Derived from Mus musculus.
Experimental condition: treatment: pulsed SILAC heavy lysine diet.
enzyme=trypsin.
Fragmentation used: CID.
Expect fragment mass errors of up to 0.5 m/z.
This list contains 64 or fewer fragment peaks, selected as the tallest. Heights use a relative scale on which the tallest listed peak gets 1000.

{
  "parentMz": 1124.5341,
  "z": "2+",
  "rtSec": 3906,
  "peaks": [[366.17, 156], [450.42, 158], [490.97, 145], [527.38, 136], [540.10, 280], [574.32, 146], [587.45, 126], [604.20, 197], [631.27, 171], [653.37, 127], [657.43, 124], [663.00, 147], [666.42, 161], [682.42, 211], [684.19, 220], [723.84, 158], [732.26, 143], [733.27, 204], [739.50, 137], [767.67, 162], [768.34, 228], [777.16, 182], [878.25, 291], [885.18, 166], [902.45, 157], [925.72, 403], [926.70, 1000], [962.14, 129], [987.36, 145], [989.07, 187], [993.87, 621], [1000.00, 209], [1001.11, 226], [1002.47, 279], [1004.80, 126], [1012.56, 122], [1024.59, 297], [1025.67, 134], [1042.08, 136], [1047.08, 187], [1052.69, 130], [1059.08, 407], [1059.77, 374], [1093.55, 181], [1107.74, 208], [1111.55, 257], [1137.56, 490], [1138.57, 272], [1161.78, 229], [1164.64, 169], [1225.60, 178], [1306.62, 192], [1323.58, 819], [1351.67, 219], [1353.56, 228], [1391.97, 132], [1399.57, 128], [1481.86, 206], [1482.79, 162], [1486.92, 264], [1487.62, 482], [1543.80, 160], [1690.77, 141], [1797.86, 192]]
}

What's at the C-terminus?
That is leucine or isoleucine (L/I).

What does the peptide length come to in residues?
It contains 19 residues.

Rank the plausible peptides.
  TNC[Carbamidomethyl]DLYEKLGEYGFQNAIL, very high

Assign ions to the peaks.
587.45: b5-NH3 | 604.20: b5 | 739.50: a6 | 878.25: b7-H2O | 925.72: y8 | 1024.59: b8 | 1025.67: b8+i | 1059.08: b18²⁺ | 1093.55: y10-H2O | 1111.55: y10 | 1137.56: b9 | 1138.57: b9+i | 1306.62: b11-NH3 | 1323.58: b11 | 1481.86: y13 | 1482.79: y13+i | 1486.92: b12 | 1543.80: b13 | 1690.77: b14

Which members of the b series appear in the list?
b5, b8, b9, b11, b12, b13, b14 and b18.

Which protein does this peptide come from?
Albumin (Alb, P07724), residues 414 to 432.